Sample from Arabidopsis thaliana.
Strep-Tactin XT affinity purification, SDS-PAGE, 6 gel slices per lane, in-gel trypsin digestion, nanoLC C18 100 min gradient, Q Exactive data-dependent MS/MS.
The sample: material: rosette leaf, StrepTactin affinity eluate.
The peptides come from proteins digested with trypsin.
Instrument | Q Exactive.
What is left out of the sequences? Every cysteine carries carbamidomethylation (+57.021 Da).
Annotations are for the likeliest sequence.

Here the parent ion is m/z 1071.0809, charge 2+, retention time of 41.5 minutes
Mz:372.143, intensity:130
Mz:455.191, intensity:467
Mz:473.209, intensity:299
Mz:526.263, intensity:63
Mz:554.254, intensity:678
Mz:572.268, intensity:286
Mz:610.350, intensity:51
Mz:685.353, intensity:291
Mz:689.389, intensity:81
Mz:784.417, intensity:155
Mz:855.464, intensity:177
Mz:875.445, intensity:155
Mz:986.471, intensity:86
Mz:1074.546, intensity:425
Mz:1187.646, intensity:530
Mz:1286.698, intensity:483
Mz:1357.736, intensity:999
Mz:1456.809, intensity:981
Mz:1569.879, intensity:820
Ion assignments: y_13 1357.736, y_14 1456.809, y_15 1569.879, b_6-H2O 554.254, y_11 1187.646, y_12 1286.698, b_5-H2O 455.191, y_10 1074.546, b_7 685.353, b_6 572.268, b_9 855.464, y_8 875.445, b_8 784.417, y_9-NH3 986.471, y_6 689.389
What it could be:
  [Formyl]-GTGQTVIVAVLAQGEKVDEAK (very low, 25%)
  GTGQT[Formyl]VIVAVLAQGEKVDEAK (very low, 5%)
  GT[Formyl]GQTVIVAVLAQGEKVDEAK (very low, 5%)
  other (medium, 65%)
Precursor neutral mass: 2140.147 Da